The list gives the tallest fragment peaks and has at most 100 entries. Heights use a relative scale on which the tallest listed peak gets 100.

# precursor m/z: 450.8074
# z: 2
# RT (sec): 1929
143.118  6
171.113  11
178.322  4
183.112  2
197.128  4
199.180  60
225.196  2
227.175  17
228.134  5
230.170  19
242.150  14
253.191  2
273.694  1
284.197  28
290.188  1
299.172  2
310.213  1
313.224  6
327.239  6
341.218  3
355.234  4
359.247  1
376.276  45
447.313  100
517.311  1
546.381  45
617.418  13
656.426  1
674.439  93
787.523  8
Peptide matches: {"ILGAVAK(+229.16)": "98%"}
PTMs: a TMT 6/10/11-plex tag on K7; Molecular formula: C39[13C]4H78N9[15N]O10; Error: -0.5 ppm; Share of listed intensity explained: 95%; Bonds covered: 6 of 6; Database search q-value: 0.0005; Measured neutral mass: 899.600 Da; Order not fixed by the main ion series: none
Annotation: y1 376.276 | y2 447.313 | y3 546.381 | y4 617.418 | y5 674.439 | y6 787.523 | b2 227.175 | b3 284.197 | b4 355.234 | y1-NH3 359.247 | a2 199.180 | a4 327.239 | int(LG-CO) 143.118 | int(LG) 171.113 | int(GAV) 228.134 | int(LGA) 242.150 | int(GAVA) 299.172 | int(LGAV) 341.218 | cleaved tag 230.170

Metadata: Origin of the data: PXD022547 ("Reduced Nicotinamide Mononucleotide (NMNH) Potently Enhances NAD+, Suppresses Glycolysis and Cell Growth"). The sample comes from Homo sapiens. Sample details: material: cultured cells. Protein digestion was performed with trypsin. Instrument used: Orbitrap Fusion Lumos. Fragmentation used: HCD.